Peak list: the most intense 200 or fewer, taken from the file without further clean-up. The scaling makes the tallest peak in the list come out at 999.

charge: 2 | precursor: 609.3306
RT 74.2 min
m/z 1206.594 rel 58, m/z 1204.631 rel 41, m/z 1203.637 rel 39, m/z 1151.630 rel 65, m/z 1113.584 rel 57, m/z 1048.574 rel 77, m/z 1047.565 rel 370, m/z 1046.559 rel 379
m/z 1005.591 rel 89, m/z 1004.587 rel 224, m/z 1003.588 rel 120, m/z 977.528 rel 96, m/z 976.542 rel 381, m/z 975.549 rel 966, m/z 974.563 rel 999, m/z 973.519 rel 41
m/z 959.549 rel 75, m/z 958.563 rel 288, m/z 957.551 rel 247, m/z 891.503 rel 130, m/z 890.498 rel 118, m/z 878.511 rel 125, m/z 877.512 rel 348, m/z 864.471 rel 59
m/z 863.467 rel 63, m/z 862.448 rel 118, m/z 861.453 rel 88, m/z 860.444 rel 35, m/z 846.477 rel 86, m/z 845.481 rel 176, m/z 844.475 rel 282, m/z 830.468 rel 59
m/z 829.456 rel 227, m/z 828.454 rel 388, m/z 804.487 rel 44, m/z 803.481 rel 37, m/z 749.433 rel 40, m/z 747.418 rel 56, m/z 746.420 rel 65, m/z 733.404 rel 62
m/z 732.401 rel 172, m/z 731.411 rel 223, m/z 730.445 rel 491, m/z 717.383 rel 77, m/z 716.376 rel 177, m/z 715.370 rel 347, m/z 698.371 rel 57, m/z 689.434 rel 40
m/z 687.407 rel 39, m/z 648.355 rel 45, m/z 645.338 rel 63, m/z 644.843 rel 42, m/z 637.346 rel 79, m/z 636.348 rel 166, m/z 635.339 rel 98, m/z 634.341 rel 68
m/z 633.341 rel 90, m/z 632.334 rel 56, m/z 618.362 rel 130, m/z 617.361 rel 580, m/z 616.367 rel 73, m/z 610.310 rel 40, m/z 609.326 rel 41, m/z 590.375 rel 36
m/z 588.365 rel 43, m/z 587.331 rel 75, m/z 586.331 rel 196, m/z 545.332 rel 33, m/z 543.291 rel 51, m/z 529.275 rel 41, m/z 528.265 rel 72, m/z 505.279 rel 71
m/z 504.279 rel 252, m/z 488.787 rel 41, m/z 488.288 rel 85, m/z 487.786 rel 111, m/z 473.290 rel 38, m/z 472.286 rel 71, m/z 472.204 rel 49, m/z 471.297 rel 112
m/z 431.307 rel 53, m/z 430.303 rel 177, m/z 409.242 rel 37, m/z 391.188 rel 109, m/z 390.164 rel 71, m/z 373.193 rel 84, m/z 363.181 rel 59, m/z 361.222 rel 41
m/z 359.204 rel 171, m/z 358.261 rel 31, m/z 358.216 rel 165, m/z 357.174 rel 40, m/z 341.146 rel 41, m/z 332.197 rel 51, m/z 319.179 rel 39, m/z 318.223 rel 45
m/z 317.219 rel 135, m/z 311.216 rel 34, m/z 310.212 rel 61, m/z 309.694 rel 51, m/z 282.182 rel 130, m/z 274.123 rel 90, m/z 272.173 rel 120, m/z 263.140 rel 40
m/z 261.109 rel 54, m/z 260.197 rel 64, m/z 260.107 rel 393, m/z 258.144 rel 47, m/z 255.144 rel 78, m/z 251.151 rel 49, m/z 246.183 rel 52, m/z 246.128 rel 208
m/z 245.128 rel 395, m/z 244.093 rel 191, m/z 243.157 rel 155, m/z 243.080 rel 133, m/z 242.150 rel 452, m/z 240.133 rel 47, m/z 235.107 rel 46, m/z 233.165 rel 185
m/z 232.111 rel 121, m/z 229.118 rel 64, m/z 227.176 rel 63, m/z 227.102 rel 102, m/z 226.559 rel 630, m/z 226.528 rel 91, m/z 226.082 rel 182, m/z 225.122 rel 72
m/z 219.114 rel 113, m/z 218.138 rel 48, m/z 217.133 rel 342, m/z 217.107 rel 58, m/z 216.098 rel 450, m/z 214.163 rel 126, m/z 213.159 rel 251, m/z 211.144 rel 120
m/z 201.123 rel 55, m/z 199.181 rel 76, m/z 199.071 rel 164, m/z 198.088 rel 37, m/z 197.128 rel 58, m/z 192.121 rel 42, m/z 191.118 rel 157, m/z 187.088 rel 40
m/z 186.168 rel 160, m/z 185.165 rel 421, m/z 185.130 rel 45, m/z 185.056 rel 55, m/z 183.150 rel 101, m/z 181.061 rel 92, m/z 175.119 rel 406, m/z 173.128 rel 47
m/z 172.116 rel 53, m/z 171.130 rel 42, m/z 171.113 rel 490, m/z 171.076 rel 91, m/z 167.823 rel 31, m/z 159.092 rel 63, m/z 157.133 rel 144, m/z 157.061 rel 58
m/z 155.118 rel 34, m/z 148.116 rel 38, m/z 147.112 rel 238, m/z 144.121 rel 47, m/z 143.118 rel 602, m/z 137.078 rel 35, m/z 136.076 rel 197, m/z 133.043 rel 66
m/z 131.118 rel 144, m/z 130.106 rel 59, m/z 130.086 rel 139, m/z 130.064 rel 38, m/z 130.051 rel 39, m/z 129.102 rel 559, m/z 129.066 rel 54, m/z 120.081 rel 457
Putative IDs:
#1 NEPFILITDR	confident, 99%
Mods: none | Elemental formula: C55H88N14O17 | Calculated mass: 1216.6452 Da | Precursor error: +1.2 ppm | Explained intensity: 23% | Protein match: Chaperonin GroEL (groEL, H9U9J6) | Location: 214-223 | Species: Fervidobacterium pennivorans | Residues the ladder does not order: N1-E2, T8-D9
Fragment ions: y(1) = 175.119 | y(3) = 391.188 | y(4) = 504.279 | y(5) = 617.361 | y(6) = 730.445 | y(7) = 877.512 | y(8) = 974.563 | y(8)++ = 487.786 | b(2) = 244.093 | b(3) = 341.146 | y(8)-NH3 = 957.551 | b(2)-H2O = 226.082 | a(2) = 216.098 | precursor++ = 609.326 | internal PFIL = 471.297 | imm(F) = 120.081 | y(8)++ iso1 = 488.288 | y(8)++ iso2 = 488.787 | y(4) iso1 = 505.279 | y(5) iso1 = 618.362 | y(7) iso1 = 878.511 | y(8)-NH3 iso1 = 958.563

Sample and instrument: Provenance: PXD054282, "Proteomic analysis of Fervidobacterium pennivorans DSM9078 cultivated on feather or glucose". Organism(s): Fervidobacterium pennivorans DSM 9078. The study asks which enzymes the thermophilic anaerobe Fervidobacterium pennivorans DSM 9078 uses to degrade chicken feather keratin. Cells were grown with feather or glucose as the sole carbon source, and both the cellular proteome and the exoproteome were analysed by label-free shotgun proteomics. Conditions of this sample: strain: DSM 9078; genome: CP003260. Cleaved with trypsin. Instrument used: Orbitrap Exploris 480.